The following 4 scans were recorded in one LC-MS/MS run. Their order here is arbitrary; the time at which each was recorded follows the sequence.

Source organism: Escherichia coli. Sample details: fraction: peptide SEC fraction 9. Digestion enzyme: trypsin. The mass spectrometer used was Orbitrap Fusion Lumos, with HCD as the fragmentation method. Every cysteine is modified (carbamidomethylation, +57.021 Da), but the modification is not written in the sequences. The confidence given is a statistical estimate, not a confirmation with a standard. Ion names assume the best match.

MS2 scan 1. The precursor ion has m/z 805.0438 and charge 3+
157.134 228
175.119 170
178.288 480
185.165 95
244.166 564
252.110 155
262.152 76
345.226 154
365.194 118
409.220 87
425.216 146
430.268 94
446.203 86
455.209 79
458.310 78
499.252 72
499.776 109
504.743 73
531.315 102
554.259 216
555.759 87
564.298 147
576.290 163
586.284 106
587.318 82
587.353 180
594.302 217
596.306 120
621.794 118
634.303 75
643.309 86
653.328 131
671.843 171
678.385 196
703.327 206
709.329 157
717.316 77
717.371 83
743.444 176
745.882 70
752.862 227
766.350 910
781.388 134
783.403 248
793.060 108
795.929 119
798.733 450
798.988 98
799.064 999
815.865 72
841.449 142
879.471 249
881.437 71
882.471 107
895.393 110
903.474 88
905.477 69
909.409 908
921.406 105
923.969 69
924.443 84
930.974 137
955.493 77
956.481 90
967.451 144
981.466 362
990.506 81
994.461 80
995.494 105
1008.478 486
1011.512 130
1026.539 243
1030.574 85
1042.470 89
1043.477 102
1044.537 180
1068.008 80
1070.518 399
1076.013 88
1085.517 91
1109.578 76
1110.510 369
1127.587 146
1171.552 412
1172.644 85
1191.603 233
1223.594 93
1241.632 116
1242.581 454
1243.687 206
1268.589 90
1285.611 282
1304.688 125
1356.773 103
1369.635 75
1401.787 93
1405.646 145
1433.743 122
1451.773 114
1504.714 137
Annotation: [(175.119, "y1"), (409.220, "y3"), (594.302, "y5"), (709.329, "y6"), (766.350, "y7"), (909.409, "y8"), (455.209, "y8^2+"), (1008.478, "y9"), (504.743, "y9^2+"), (621.794, "y11^2+"), (815.865, "y14^2+"), (499.252, "b5"), (783.403, "b8"), (882.471, "b9"), (1011.512, "b10"), (1171.552, "b11"), (1242.581, "b12"), (1405.646, "b13"), (1504.714, "b14"), (446.203, "y8-18^2+"), (157.134, "a2")]
Rank 1: ALQGEQGVVECAYVE[+14.0157]GDGQYAR, probable, 90%
tR = 64.0 min

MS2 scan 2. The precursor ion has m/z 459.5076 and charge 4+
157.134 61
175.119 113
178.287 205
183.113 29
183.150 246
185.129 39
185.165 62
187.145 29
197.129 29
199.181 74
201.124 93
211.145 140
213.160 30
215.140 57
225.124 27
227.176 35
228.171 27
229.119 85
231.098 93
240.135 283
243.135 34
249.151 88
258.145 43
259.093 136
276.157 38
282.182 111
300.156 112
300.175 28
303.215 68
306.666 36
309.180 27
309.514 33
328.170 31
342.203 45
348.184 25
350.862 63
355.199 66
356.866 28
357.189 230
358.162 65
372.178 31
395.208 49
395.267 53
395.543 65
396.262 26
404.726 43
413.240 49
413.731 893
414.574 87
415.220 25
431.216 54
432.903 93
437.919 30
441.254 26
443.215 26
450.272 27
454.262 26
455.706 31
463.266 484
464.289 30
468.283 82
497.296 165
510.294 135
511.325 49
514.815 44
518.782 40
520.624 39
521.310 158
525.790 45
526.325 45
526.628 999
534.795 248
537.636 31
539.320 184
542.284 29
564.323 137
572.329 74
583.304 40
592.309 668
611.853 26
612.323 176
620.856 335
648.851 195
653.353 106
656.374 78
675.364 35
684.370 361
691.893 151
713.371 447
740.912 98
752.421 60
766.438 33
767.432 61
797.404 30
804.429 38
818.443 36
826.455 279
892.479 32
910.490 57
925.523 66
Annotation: [(175.119, "y1"), (303.215, "y2"), (497.296, "y4"), (249.151, "y4^2+"), (612.323, "y5"), (306.666, "y5^2+"), (713.371, "y6"), (357.189, "y6^2+"), (826.455, "y7"), (413.731, "y7^2+"), (276.157, "y7^3+"), (925.523, "y8"), (463.266, "y8^2+"), (309.180, "y8^3+"), (534.795, "y9^2+"), (356.866, "y9^3+"), (592.309, "y10^2+"), (395.208, "y10^3+"), (648.851, "y11^2+"), (432.903, "y11^3+"), (684.370, "y12^2+"), (740.912, "y13^2+"), (526.628, "y14^3+"), (564.323, "y15^3+"), (258.145, "b3"), (355.199, "b4"), (468.283, "b5"), (539.320, "b6"), (767.432, "b8"), (910.490, "b9"), (348.184, "y6-18^2+"), (404.726, "y7-18^2+"), (454.262, "y8-18^2+"), (525.790, "y9-18^2+"), (583.304, "y10-18^2+"), (675.364, "y12-18^2+"), (240.135, "b3-18"), (450.272, "b5-18"), (521.310, "b6-18"), (892.479, "b9-18"), (511.325, "a6"), (157.134, "IA-28 internal"), (183.113, "SL-18 internal"), (183.150, "LP-28 internal"), (185.129, "IA internal"), (185.165, "VI-28 internal"), (187.145, "IT-28 internal"), (197.129, "IT-18 internal"), (201.124, "SL internal"), (211.145, "LP internal"), (213.160, "VI internal"), (215.140, "IT internal"), (225.124, "E[+14.0157]V-18 internal"), (229.119, "LD internal"), (231.098, "DE[+14.0157]-28 internal"), (243.135, "E[+14.0157]V internal"), (259.093, "DE[+14.0157] internal"), (282.182, "PIA internal"), (300.156, "ALD internal"), (358.162, "DE[+14.0157]V internal"), (372.178, "LDE[+14.0157] internal"), (395.267, "LPIA internal"), (413.240, "IALD internal"), (443.215, "ALDE[+14.0157] internal"), (510.294, "PIALD internal"), (653.353, "PIALDE[+14.0157] internal"), (395.543, "y10^3+ isotope")]
Rank 1: GSLPIALDE[+14.0157]VITDGHKR, probable, 90%
tR = 63.0 min

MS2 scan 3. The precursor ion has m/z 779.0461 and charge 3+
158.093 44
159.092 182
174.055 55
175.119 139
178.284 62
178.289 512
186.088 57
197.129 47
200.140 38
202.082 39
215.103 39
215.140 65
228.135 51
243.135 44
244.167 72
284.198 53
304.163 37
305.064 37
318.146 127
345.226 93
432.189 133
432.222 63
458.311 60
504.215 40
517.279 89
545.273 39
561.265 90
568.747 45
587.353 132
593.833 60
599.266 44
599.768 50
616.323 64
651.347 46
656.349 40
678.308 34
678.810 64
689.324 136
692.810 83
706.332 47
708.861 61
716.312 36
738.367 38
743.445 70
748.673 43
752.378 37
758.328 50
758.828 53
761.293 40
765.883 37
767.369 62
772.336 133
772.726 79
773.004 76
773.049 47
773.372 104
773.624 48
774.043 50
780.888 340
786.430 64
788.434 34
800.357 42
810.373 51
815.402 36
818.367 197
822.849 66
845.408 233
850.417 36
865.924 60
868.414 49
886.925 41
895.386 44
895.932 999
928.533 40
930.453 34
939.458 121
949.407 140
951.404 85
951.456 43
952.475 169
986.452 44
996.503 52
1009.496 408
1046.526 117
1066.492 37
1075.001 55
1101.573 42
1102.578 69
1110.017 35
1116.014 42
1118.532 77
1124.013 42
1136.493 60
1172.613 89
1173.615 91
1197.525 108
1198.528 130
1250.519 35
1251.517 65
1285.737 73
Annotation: [(175.119, "y1"), (788.434, "y8"), (593.833, "y11^2+"), (651.347, "y12^2+"), (708.861, "y13^2+"), (752.378, "y14^2+"), (780.888, "y15^2+"), (845.408, "y16^2+"), (895.932, "y17^2+"), (952.475, "y18^2+"), (1009.496, "y19^2+"), (1118.532, "y20^2+"), (318.146, "b2"), (432.189, "b3"), (545.273, "b4"), (158.093, "y1-17"), (886.925, "y17-18^2+"), (1110.017, "y20-17^2+"), (986.452, "b18-17^2+"), (517.279, "a4"), (773.049, "precursor-18^3+"), (773.372, "precursor-17^3+"), (159.092, "imm(W)")]
Rank 1: VW[+31.9898]NITEGSDDERIDAAIAATR, probable, 90%
tR = 67.1 min

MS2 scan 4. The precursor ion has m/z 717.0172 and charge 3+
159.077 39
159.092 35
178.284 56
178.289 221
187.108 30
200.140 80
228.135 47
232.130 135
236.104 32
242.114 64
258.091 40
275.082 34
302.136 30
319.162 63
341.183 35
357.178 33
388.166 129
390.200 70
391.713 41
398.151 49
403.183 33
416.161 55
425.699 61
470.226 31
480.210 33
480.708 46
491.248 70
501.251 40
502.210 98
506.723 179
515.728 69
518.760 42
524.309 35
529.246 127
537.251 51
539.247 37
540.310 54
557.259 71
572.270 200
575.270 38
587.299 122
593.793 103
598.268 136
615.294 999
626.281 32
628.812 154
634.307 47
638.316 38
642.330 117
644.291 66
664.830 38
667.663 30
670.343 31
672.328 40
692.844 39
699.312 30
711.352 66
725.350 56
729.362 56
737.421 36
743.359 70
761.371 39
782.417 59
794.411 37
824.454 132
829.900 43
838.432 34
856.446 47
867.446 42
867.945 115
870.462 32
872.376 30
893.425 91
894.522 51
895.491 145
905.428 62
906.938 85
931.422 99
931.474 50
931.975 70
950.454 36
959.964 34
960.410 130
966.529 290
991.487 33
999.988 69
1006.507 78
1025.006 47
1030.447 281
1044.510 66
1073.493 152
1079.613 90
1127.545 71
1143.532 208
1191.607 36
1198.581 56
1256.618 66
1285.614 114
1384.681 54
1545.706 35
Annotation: [(232.130, "y2"), (319.162, "y3"), (390.200, "y4"), (491.248, "y5"), (893.425, "y9"), (1006.507, "y10"), (228.135, "b2"), (388.166, "b3"), (502.210, "b4"), (615.294, "b5"), (872.376, "b7"), (1030.447, "b9"), (1143.532, "b10"), (1256.618, "b11"), (1545.706, "b14"), (302.136, "y3-17"), (587.299, "y6-17"), (598.268, "b5-17"), (200.140, "a2"), (403.183, "LSSD internal"), (416.161, "PCSA internal"), (501.251, "LCNI internal"), (529.246, "PCSAL internal"), (642.330, "PCSALL internal")]
Rank 1: NLCNIPCSALLSSDITASVN, secure, 99%
tR = 97.1 min